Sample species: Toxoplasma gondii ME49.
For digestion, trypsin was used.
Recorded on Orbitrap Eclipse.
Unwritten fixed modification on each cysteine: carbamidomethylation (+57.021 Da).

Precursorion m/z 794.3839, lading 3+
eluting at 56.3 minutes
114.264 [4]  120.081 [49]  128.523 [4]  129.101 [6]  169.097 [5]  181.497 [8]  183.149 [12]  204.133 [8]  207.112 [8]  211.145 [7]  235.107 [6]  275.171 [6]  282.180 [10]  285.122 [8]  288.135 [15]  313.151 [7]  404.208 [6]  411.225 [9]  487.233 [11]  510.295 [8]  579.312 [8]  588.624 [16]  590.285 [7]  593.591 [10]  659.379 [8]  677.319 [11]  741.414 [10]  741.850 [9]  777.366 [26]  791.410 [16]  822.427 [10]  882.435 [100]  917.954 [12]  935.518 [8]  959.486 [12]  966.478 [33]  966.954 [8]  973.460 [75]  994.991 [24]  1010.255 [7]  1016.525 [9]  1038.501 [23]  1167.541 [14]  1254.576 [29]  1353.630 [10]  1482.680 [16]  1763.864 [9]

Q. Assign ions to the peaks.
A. y(19)(2+) (882.435), y(11) (973.460), Imm-F (120.081), y(21)(2+) (966.478), y(14) (1254.576), y(17)(2+) (777.366), y(22)(2+) (994.991), y(23)(2+) (1038.501), y(16) (1482.680), b(3)-H2O (288.135), y(13) (1167.541), y(20)(2+) (917.954), int. PL-CO (183.149), y(11)(2+) (487.233), y(7) (677.319), y(15) (1353.630), int. APL (282.180), int. PLAE (411.225), y(16)(2+) (741.850), y(19) (1763.864), int. PAPLAE (579.312), int. SF-CO (207.112), y(2) (204.133), int. PLAEV (510.295), y(6) (590.285), int. SGPA (313.151), int. PL (211.145), y(3) (275.171), int. SF (235.107), y(1)-H2O (129.101), int. PA (169.097)

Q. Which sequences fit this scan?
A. ASFSGPAPLAEVSGHPGAASGEEAGK
Confidence: high

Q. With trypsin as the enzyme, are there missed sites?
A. It has none.

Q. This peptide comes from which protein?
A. Nucleolar complex-associated protein 3 N-terminal domain-containing protein (TGME49_218070, A0A125YPZ6), residues 1715 to 1740.

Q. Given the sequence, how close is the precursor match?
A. Using the theoretical m/z of 794.3838, one obtains an error of +0.1 ppm.

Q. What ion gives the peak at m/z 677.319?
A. For m/z 677.319, the assignment is y(7): the last 7 residues (SGEEAGK), charge 1+.